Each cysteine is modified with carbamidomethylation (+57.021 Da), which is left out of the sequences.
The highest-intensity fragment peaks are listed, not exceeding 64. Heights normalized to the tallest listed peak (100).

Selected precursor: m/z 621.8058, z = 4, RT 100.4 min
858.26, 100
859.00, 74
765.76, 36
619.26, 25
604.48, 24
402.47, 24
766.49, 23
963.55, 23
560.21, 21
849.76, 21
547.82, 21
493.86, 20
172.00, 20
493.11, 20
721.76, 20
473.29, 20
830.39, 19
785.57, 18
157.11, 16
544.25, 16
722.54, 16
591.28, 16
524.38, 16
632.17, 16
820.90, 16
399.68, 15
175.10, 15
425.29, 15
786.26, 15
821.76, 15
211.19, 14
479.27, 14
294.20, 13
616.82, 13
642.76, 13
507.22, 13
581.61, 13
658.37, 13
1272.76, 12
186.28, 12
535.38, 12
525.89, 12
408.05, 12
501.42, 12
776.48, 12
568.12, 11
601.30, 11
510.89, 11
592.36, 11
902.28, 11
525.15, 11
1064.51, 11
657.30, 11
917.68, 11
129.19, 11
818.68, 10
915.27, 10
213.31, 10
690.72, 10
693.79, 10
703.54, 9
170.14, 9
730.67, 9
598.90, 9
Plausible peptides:
#1 NGSADDPIGQSGIAHFLEHLMFK - confident
PTMs: none; Molecular formula: C110H166N30O34S; Monoisotopic mass: 2483.1903 Da; Cleavages seen: 13 of 22; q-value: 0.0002; Residues the ladder does not order: N1-G2, S3-D6, G9-Q10, L17-L20, F22-K23
Fragment assignments: y2 294.20, y3 425.29, y3²⁺ 213.31, y7 917.68, y8 1064.51, y9²⁺ 601.30, y10 1272.76, y11²⁺ 693.79, y12²⁺ 721.76, y13²⁺ 765.76, y13³⁺ 510.89, y15²⁺ 858.26, b2 172.00, b6 560.21, b7 657.30, y1-H2O 129.19, y5-NH3 658.37, b14²⁺ or y17³⁺ 642.76

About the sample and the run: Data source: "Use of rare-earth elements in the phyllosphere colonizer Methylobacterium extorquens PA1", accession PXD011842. Organism: Methylorubrum extorquens PA1. Experimental condition: strain: PA1; material: bacterial cells. Protease used: trypsin. Fragment spectra were generated by HCD and measured on Orbitrap Fusion. Fragment tolerance: 0.5 m/z.